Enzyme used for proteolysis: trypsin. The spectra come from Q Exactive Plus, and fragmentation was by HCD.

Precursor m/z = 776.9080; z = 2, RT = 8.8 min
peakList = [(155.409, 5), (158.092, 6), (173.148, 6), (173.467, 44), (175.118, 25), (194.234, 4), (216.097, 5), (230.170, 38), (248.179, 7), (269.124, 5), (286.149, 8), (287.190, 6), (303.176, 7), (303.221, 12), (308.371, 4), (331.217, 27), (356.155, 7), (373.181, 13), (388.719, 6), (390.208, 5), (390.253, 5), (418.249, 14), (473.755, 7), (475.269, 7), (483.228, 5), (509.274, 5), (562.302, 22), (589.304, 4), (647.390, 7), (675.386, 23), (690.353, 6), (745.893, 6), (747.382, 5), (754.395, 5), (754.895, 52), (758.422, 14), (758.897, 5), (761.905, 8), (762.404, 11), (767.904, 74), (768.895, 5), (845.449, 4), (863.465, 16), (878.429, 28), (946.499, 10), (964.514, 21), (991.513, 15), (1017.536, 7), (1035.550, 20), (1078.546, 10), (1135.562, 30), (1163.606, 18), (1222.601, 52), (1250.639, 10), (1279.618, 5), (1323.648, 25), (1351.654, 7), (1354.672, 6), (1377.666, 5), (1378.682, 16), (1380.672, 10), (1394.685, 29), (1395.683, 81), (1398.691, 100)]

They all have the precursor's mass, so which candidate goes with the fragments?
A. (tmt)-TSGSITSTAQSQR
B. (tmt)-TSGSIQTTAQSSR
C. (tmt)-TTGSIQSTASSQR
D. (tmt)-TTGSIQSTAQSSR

Option A. Matched b and y ion counts: 20 for A, 12 for B, 8 for C and 4 for D.

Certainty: 0.99
Matched peaks: y1 +R = 175.118, y2 +Q = 303.176, y3 +S = 390.208, y5 +AQ = 589.304, y6 +T = 690.353, y8 +TS = 878.429, y9 +I = 991.513, y10 +S = 1078.546, y11 +G = 1135.562, y12 +S = 1222.601, b1 +(tmt)-T = 331.217, b2 +S = 418.249, b3 +G = 475.269, b4 +S = 562.302, b5 +I = 675.386, b7 +TS = 863.465, b8 +T = 964.514, b9 +A = 1035.550, b10 +Q = 1163.606, b11 +S = 1250.639, y1-NH3 = 158.092, y2-NH3 = 286.149, y3-NH3 = 373.181, b6-H2O = 758.422, b7-H2O = 845.449, b8-H2O = 946.499, b9-H2O = 1017.536, a1 = 303.221, a2 = 390.253, a5 = 647.390, precursor-H2O^2 = 767.904, int(QS) = 216.097, cleaved tag = 230.170